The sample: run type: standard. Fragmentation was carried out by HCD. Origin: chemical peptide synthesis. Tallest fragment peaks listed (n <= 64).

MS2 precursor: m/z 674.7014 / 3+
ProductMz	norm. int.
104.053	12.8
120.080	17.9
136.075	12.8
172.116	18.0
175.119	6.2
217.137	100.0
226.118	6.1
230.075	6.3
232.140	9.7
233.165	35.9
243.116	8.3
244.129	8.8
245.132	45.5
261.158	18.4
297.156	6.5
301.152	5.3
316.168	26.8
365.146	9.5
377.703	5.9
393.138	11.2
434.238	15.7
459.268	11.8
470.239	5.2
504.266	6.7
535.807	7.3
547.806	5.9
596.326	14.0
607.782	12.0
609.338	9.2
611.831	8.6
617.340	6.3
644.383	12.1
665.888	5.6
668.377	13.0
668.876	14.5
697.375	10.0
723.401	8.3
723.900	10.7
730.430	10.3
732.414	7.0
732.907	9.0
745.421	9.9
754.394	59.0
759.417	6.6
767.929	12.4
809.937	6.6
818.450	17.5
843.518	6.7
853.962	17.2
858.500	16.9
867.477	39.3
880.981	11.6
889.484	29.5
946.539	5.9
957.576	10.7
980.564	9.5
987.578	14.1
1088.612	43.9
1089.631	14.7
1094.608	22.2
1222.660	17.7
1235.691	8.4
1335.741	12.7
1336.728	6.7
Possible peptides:
  MLAATAQLQNLLGTHNLGR [99%]
Mods: none | Monoisotopic mass: 2021.0840 Da | Precursor mass error: -0.8 ppm | Explained intensity: 63% | Bond coverage: 16 of 18 | Measured neutral mass: 2021.082 Da | Order not shown by the fragments: M1-L2, N16-L17
Peaks accounted for: 175.12 -> y_1 | 232.14 -> y_2 | 459.27 -> y_4 | 596.33 -> y_5 | 697.38 -> y_6 | 754.39 -> y_7 | 377.70 -> y_7++ | 867.48 -> y_8 | 434.24 -> y_8++ | 980.56 -> y_9 | 1094.61 -> y_10 | 547.81 -> y_10++ | 1222.66 -> y_11 | 611.83 -> y_11++ | 1335.74 -> y_12 | 668.38 -> y_12++ | 732.41 -> y_13++ | 767.93 -> y_14++ | 818.45 -> y_15++ | 853.96 -> y_16++ | 889.48 -> y_17++ | 245.13 -> b_2 | 316.17 -> b_3 | 723.40 -> y_13-H2O++ | 723.90 -> y_13-NH3++ | 759.42 -> y_14-NH3++ | 809.94 -> y_15-NH3++ | 880.98 -> y_17-NH3++ | 470.24 -> b_5-H2O | 217.14 -> a_2 | 226.12 -> int. AAT-H2O | 244.13 -> int. AAT | 301.15 -> int. TAQ | 104.05 -> Imm-M | 668.88 -> y_12++ isotope